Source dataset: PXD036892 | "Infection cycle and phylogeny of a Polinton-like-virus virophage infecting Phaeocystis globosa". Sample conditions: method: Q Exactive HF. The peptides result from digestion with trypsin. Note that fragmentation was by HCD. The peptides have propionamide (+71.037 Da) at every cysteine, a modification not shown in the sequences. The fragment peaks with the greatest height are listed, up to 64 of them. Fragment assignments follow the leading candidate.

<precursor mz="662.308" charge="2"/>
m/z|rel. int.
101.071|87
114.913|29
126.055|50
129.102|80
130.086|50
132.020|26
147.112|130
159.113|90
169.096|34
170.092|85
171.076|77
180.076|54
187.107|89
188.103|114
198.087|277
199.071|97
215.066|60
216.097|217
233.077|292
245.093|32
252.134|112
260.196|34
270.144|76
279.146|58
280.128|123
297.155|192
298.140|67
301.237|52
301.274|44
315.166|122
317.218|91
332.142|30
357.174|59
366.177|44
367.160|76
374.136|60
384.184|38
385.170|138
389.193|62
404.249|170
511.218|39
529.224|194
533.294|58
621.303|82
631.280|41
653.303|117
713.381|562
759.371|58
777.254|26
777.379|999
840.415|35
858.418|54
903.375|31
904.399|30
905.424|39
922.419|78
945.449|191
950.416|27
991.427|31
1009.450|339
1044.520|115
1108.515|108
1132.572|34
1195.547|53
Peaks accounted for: 101.07 a1, 129.10 y1-H2O, 130.09 y1-NH3, 147.11 y1, 188.10 a2, 198.09 b2-H2O, 199.07 b2-NH3, 216.10 b2, 260.20 y2, 297.16 b3-H2O, 298.14 b3-NH3, 315.17 b3, 317.22 y3, 384.18 b4-H2O, 385.17 b4-NH3, 404.25 y4, 533.29 y5, 653.30 precursor-H2O++, 904.40 y8-H2O, 922.42 y8, 1009.45 y9, 1108.52 y10, 1195.55 y11
Best hit: QSVSEPM[Dioxidation]ESGLK
Probability correct: 85%
Other contenders: something unlisted (prob. 15%)
Modified residues: dioxidation on M7 | Formula: C53H90N14O23S | Theoretical neutral mass: 1322.6024 Da | Intensity explained: 39% | Bond coverage: 9 of 11 | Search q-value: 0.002 | From protein: ATP synthase subunit alpha (PANT1444_LOCUS12578, A0A7S0HS29) | Location: 192-203